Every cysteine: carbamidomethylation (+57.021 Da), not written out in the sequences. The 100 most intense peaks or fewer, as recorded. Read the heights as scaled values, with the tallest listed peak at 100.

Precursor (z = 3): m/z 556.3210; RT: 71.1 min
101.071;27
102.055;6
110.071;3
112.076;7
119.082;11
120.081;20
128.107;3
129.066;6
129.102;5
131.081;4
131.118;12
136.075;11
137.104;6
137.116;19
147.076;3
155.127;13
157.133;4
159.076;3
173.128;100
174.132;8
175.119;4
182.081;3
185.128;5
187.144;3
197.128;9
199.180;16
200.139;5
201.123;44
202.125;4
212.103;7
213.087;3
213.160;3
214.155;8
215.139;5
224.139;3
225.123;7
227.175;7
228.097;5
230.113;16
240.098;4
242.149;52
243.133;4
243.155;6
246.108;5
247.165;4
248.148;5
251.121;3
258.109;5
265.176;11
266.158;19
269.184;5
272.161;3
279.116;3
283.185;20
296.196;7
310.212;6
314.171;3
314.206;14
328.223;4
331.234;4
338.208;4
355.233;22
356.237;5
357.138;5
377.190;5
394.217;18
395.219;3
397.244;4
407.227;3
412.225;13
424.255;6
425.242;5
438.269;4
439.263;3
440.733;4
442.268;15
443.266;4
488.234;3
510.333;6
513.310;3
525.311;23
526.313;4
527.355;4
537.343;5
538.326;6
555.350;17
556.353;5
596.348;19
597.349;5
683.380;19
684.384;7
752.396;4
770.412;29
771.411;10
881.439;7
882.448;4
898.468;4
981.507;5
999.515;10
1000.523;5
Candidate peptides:
- SLLQLITQSSALEQK(+8.01): 0.99
Modifications: a heavy SILAC label on K15
Explained intensity: 79%
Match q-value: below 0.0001
From protein: DNA ligase 4 (LIG4, P49917)
Protein's organism: Homo sapiens
Precursor neutral mass: 1665.941 Da
Stretches of unproven order: S1-L2
Fragment ions: 155.13 y1, 283.19 y2, 412.23 y3, 525.31 y4, 596.35 y5, 683.38 y6, 770.41 y7, 898.47 y8, 999.52 y9, 201.12 b2, 314.21 b3, 442.27 b4, 137.12 y1-H2O, 265.18 y2-H2O, 266.16 y2-NH3, 394.22 y3-H2O, 752.40 y7-H2O, 881.44 y8-NH3, 440.73 y8-H2O 2+, 981.51 y9-H2O, 296.20 b3-H2O, 424.26 b4-H2O, 425.24 b4-NH3, 537.34 b5-H2O, 538.33 b5-NH3, 173.13 a2, 131.08 internal SA-CO, 157.13 internal AL-CO, 159.08 internal SA, 185.13 internal AL, 187.14 internal IT-CO, 197.13 internal IT-H2O, 199.18 internal LL-CO, 212.10 internal TQ-H2O, 214.16 internal LQ-CO, 215.14 internal IT, 225.12 internal LE-H2O, 227.18 internal LL, 228.10 internal SSA-H2O, 230.11 internal TQ, 240.10 internal EQ-H2O, 242.15 internal LQ, 243.13 internal LE, 246.11 internal SSA, 258.11 internal EQ, 272.16 internal SAL, 310.21 internal LIT-H2O, 314.17 internal ALE, 328.22 internal LIT, 355.23 internal LLQ, 101.07 immonium Q, 102.06 immonium E, 174.13 a2 isotope, 202.13 b2 isotope, 243.16 internal LQ isotope, 356.24 internal LLQ isotope, 395.22 y3-H2O isotope, 526.31 y4 isotope, 597.35 y5 isotope, 684.38 y6 isotope, 771.41 y7 isotope, 882.45 y8-NH3 isotope, 1000.52 y9 isotope

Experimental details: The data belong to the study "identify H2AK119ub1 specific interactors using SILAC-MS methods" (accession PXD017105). The biological material was derived from Homo sapiens. Conditions of this sample: strain: HEK293T; material: nuclear extract pull-down; extract: mononucleosome pull-down, in-gel digest; bait: H2AK119ub1 mononucleosome and unmodified H2A mononucleosome mixed. Protease used: trypsin. Instrument used: Q Exactive. Fragmentation used: HCD.